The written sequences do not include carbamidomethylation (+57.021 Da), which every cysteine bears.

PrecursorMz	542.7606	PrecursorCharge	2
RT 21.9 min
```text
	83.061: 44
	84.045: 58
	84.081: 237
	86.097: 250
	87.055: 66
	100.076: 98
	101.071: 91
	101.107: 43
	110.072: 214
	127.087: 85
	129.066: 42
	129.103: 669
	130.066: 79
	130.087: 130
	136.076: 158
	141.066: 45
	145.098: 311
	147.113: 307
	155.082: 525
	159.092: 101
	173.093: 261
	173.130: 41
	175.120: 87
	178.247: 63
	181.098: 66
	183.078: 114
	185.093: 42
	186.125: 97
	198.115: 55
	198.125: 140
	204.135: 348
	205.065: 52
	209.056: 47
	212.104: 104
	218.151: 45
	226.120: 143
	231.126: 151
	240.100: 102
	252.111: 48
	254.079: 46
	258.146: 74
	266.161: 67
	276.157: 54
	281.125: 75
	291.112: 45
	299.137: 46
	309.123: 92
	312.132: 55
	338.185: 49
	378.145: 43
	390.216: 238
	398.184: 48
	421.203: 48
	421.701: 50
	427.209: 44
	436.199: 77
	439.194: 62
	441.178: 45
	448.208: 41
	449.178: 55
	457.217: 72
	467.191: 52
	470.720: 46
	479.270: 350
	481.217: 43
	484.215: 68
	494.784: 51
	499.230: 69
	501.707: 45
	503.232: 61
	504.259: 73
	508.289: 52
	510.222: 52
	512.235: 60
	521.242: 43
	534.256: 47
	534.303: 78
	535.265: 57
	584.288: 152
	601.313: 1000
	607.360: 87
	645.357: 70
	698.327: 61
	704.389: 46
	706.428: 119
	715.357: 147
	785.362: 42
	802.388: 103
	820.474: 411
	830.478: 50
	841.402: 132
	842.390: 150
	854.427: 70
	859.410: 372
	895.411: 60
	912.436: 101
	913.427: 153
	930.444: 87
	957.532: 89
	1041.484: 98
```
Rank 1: AT[-18.0106]AGSNPNWGK, medium
Neutral mass: 1083.507 Da
Interpreted peaks:
- y1, 147.113
- y2, 204.135
- y3, 390.216
- y4, 504.259
- y5, 601.313
- y6, 715.357
- y7, 802.388
- y8, 859.410
- y9, 930.444
- b2, 155.082
- b3, 226.120
- b6, 484.215
- y1-H2O, 129.103
- y1-NH3, 130.087
- y2-H2O, 186.125
- y5-NH3, 584.288
- y6-NH3, 698.327
- y7-NH3, 785.362
- y8-H2O, 841.402
- y8-NH3, 842.390
- y8-H2O++, 421.203
- y9-H2O, 912.436
- y9-NH3, 913.427
- y9-NH3++, 457.217
- b6-NH3, 467.191
- a2, 127.087
- a3, 198.125
- parent-NH3++, 534.256
- internal AG-CO, 101.071
- internal AG, 129.066
- internal NP, 212.104
- internal SNP-H2O, 281.125
- internal SNP, 299.137
- internal PNW, 398.184
- imm(K-NH3), 84.081
- imm(N), 87.055
- imm(K), 101.107
- imm(W), 159.092
- y8-H2O++ isotope, 421.701

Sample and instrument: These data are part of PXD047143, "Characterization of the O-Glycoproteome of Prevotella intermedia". The sample under study is from Prevotella intermedia ATCC 25611 = DSM 20706. Experimental condition: strain: ATCC 25611. The peptides come from proteins digested with trypsin. Note that the instrument was Orbitrap Fusion Lumos.